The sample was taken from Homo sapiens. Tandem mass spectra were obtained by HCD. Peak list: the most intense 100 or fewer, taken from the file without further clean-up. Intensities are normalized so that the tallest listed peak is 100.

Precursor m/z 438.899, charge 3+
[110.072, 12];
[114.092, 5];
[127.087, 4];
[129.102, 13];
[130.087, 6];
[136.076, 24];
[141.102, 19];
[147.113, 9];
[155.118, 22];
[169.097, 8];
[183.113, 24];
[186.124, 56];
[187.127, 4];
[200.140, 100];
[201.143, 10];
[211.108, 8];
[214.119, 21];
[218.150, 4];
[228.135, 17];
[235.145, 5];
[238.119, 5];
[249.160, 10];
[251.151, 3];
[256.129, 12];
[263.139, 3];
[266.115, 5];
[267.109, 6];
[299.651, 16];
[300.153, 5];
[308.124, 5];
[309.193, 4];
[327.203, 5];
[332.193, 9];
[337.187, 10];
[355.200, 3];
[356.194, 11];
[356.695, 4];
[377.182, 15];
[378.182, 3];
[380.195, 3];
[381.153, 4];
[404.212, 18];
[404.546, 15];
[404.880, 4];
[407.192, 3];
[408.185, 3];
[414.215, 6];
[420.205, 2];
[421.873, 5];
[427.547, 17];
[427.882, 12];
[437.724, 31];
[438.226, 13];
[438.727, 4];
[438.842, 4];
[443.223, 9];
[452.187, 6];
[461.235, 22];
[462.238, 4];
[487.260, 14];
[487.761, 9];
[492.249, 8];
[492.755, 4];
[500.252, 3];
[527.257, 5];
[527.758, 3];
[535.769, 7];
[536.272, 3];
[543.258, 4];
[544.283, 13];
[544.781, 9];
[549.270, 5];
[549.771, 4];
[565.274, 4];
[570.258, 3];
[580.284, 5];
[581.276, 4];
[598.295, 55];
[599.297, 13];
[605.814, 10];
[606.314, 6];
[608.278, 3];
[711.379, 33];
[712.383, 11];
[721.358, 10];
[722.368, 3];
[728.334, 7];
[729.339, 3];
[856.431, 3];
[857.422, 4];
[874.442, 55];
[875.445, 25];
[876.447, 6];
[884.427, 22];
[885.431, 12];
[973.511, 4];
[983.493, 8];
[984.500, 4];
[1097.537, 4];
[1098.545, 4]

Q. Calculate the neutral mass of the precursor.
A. 1313.675 Da [(m/z − 1.00728) × 3].

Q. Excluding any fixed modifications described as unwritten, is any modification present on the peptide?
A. No modifications to list.

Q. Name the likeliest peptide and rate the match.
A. {"NINVYIHENAK": 0.99}

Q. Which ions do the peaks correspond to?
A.
110.072  Imm-H
129.102  y1-H2O
130.087  y1-NH3
136.076  Imm-Y
147.113  y1
186.124  internal-NV-CO
187.127  internal-NV-CO M+1
200.140  a2
201.143  a2 M+1
211.108  b2-NH3
214.119  internal-NV
218.150  y2
228.135  b2
235.145  internal-VY-CO
251.151  internal-IH
263.139  internal-VY
267.109  internal-HE
299.651  y5 2+
300.153  y5 2+ M+1
327.203  internal-INV
332.193  y3
356.194  y6 2+
356.695  y6 2+ M+1
377.182  internal-NVY
378.182  internal-NVY M+1
380.195  internal-IHE
381.153  internal-HEN
414.215  internal-YIH
443.223  y4-H2O
452.187  internal-HENA
461.235  y4
462.238  y4 M+1
487.260  y8 2+
487.761  y8 2+ M+1
492.249  b8 2+
492.755  b8 2+ M+1
535.769  y9-NH3 2+
536.272  y9-NH3 2+ M+1
543.258  internal-YIHE
544.283  y9 2+
544.781  y9 2+ M+1
549.270  b9 2+
549.771  b9 2+ M+1
580.284  y5-H2O
598.295  y5
599.297  y5 M+1
711.379  y6
712.383  y6 M+1
856.431  y7-H2O
857.422  y7-NH3
874.442  y7
875.445  y7 M+1
876.447  y7 M+2
973.511  y8
983.493  b8
984.500  b8 M+1
1097.537  b9
1098.545  b9 M+1

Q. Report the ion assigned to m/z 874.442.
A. The ion observed at m/z 874.442 is y7. It represents the last 7 residues (YIHENAK), charge 1+.

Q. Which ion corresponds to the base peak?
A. The signal at m/z 200.140 is annotated a2: the first 2 residues (NI), charge 1+, minus CO.

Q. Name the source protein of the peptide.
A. Insulin-like peptide INSL6 (INSL6, Q9Y581), residues 136 to 146.

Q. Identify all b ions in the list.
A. b2, b8 and b9.